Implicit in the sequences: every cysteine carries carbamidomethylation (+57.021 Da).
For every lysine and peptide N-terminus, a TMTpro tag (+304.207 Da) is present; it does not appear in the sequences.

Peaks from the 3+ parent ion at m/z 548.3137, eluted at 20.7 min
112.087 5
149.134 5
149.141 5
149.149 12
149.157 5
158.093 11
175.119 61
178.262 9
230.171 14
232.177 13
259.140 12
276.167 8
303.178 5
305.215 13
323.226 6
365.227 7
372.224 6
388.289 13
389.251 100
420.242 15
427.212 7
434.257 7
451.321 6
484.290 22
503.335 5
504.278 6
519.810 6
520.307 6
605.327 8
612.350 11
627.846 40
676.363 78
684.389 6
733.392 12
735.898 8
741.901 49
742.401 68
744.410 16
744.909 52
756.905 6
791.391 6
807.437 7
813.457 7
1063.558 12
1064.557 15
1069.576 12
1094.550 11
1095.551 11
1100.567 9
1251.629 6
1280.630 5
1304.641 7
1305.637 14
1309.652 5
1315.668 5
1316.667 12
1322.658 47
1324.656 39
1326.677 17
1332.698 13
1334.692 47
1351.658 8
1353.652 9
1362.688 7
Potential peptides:
1. DKDATDLTR (confident, 99%)
Modified residues: only the fixed ones
Chemical formula: C57[13C]14H121N15[15N]4O24
Matched intensity: 39%
Bond coverage: 8 of 8
Source protein: Titin (Ttn, A2ASS6)
Protein positions: 20027-20035
Taxon: Mus musculus
Order not fixed by the main ion series: none
Ion assignments:
y3: 389.25
y6: 676.36
y1: 175.12
b6 2+: 627.85
b3 2+: 484.29
b1: 420.24
tag ion: 305.22
y2-NH3: 259.14
y1-NH3: 158.09
y8 2+: 612.35
y2: 276.17
y5: 605.33
y7: 791.39
b4 2+ iso1: 520.31
y4: 504.28
b4 2+: 519.81
y3-NH3: 372.22
b7 2+: 684.39
immonium R-NH3: 112.09

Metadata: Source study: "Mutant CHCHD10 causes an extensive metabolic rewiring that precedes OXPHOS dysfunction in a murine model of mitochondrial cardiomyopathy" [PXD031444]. Sample: Mus musculus. Experimental condition: material: heart. Protein digestion was performed with trypsin. Mass spectrometer: Orbitrap Fusion Lumos. Fragmentation method: HCD.